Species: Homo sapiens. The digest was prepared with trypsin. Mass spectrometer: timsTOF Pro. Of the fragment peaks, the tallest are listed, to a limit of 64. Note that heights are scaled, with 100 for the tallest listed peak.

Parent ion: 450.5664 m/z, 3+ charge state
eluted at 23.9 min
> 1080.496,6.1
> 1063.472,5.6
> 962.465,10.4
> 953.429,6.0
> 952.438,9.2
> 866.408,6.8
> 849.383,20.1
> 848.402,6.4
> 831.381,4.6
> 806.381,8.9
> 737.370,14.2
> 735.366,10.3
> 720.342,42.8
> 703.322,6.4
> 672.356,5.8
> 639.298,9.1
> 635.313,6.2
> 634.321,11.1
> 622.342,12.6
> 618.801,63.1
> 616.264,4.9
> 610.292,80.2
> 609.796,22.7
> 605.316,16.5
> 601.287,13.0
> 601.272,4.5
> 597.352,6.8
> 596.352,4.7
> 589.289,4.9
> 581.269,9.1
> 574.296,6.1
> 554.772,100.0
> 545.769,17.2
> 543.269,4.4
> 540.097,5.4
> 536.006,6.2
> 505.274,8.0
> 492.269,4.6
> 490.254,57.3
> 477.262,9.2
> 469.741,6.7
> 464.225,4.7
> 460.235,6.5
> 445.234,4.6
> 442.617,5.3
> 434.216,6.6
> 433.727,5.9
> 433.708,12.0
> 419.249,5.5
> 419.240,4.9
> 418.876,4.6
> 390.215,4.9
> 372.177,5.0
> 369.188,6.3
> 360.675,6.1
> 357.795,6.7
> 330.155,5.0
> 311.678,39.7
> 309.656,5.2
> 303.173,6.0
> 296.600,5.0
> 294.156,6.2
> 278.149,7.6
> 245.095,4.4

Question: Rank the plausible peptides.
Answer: LQELEDQYRR
Estimated confidence: 0.99

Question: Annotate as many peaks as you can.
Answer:
m/z 554.772: y(8)(2+)
m/z 610.292: y(9)-17(2+)
m/z 618.801: y(9)(2+)
m/z 490.254: y(7)(2+)
m/z 720.342: y(5)-17
m/z 311.678: y(4)(2+)
m/z 609.796: y(9)-18(2+)
m/z 849.383: y(6)-17
m/z 545.769: y(8)-18(2+)
m/z 605.316: y(4)-17
m/z 737.370: y(5)
m/z 622.342: y(4)
m/z 433.708: y(6)(2+)
m/z 962.465: y(7)-17
m/z 477.262: y(3)-17
m/z 866.408: y(6)
m/z 848.402: y(6)-18
m/z 369.188: y(5)(2+)
m/z 360.675: y(5)-17(2+)
m/z 372.177: int. ELE

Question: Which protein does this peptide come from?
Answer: Kinesin-like protein KIF1A (KIF1A, Q12756), residues 642 to 651.

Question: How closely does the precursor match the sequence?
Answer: By calculation the m/z is 450.5651, which means an error of +2.8 ppm.